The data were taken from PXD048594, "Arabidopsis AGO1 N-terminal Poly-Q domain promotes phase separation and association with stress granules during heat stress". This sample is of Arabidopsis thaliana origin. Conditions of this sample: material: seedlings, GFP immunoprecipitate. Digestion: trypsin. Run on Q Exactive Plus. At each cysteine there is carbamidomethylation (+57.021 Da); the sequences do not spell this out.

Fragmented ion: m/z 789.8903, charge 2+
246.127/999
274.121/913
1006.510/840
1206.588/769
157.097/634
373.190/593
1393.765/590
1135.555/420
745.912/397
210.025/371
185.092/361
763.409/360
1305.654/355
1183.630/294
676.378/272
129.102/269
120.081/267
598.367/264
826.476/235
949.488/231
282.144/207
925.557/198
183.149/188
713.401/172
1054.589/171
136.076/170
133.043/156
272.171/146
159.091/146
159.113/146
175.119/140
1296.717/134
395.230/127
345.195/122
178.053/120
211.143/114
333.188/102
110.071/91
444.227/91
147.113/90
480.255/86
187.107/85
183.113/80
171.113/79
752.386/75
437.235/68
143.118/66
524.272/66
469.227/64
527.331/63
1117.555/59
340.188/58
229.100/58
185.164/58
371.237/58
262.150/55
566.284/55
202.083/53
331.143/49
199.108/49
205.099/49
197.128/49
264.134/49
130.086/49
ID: CLVAEGWSPVFASR (prob. 99%)
Chemical formula: C71H107N19O20S; Mass error: -0.0 ppm; Backbone bonds with an ion: 11 of 13; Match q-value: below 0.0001; Precursor neutral mass: 1577.766 Da
Peak labels: 120.081 immonium F, 133.043 a1, 143.118 internal VA-CO, 159.091 immonium W, 171.113 internal VA, 175.119 y1, 197.128 internal PV, 246.127 a2, 262.150 y2, 274.121 b2, 333.188 y3, 345.195 a3, 373.190 b3, 444.227 b4, 480.255 y4, 676.378 y6, 763.409 y7, 949.488 y8, 1006.510 y9, 1135.555 y10, 1206.588 y11, 1305.654 y12
Probable co-eluting peptide: SPPIEEVIDAGVVPR [z=2] - 185.092 b2, 272.171 y2, 282.144 b3, 371.237 y3, 395.230 b4, 524.272 b5, 527.331 y5, 598.367 y6, 752.386 b7, 826.476 y8, 1054.589 y10, 1183.630 y11, 1296.717 y12, 1393.765 y13